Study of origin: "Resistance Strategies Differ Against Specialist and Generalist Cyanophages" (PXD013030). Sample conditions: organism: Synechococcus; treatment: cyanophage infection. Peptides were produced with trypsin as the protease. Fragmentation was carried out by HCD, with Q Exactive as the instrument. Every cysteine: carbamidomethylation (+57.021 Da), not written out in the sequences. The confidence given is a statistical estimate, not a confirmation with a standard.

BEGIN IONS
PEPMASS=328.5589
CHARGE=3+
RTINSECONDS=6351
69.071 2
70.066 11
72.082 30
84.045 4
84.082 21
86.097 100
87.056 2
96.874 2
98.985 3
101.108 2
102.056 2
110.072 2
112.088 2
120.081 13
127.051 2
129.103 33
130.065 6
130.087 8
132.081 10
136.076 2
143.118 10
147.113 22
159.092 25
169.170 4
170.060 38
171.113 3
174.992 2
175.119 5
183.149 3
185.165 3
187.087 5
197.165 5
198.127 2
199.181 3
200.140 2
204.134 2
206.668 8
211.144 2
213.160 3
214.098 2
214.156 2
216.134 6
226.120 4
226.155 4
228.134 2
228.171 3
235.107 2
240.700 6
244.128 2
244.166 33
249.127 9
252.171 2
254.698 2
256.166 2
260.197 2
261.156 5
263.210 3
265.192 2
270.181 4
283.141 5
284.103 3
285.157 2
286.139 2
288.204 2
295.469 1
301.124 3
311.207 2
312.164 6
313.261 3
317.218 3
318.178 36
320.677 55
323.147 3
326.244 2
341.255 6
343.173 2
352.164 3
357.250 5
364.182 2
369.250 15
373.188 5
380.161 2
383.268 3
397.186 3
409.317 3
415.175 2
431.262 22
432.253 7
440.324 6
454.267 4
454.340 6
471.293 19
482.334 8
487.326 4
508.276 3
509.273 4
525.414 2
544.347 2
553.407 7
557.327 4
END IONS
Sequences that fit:
1) VKLVLIGNK | 99%
Modified residues: none; Formula: C46H86N12O11; Mass error: +1.0 ppm; Explained intensity: 43%; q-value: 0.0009
Labelled peaks:
y1	147.113
y2	261.156
y3	318.178
y4	431.262
y4++	216.134
y5	544.347
b2	228.171
b3	341.255
b4	440.324
b5	553.407
y1-H2O	129.103
y1-NH3	130.087
y2-NH3	244.128
b2-NH3	211.144
a3	313.261
a5	525.414
int(IGN)	285.157
int(LVL)	326.244
int(VLIG)	383.268
int(KLVL)	454.340
imm. V	72.082
imm. K-NH3	84.082
imm. L/I	86.097
imm. N	87.056
imm. K	101.108